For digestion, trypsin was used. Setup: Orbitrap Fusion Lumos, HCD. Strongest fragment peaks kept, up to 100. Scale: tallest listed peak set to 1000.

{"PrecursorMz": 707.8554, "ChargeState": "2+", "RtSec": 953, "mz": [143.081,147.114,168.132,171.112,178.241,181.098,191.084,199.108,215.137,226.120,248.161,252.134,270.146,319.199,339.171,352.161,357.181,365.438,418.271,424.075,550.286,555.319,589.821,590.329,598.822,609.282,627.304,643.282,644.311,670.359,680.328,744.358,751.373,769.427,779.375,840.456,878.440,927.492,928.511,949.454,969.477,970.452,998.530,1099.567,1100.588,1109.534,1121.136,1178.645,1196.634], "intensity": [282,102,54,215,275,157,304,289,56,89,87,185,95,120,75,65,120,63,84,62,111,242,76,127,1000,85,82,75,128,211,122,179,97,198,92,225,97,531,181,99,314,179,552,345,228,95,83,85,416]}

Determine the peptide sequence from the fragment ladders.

The precursor, m/z 707.8554 with charge state 2+, has neutral mass 1413.696 Da.

y series, read from the C-terminus, beginning at water plus a proton (19.018):
y1 147.114: +128.096 = K
y2 248.161: +101.047 = T
y3 319.199: +71.038 = A
y4 418.271: +99.072 = V
y5 555.319: +137.048 = H
y6 670.359: +115.040 = D
y7 769.427: +99.068 = V
y8 840.456: +71.029 = A
y9 927.492: +87.036 = S
y10 998.530: +71.038 = A
y11 1099.567: +101.037 = T
y12 1196.634: +97.067 = P
Whole peptide (MH+) minus the last y ion: 218.07 = possibly A + M(+15.99), or M + S

From these steps alone: (218.07 Da)PTASAVDHVATK.

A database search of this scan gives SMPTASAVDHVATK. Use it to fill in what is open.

Gap 218.07 -> SM (218.073)
Calculated mass 1413.692 Da; observed 1413.696 Da.

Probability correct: 0.99
Peak assignments:
m/z 598.82: y12++
m/z 998.53: y10+
m/z 927.49: y9+
m/z 1196.63: y12+
m/z 1099.57: y11+
m/z 191.08: a2+
m/z 199.11: int(PT)
m/z 555.32: y5+
m/z 840.46: y8+
m/z 171.11: int(AV)
m/z 670.36: y6+
m/z 769.43: y7+
m/z 252.13: int(PTA-H2O)
m/z 181.10: int(PT-H2O)
m/z 357.18: int(PTAS)
m/z 319.20: y3+
m/z 550.29: y11++
m/z 147.11: y1+
m/z 270.15: int(PTA)
m/z 248.16: y2+
m/z 418.27: y4+
m/z 589.82: y12-H2O++
m/z 352.16: int(VDH)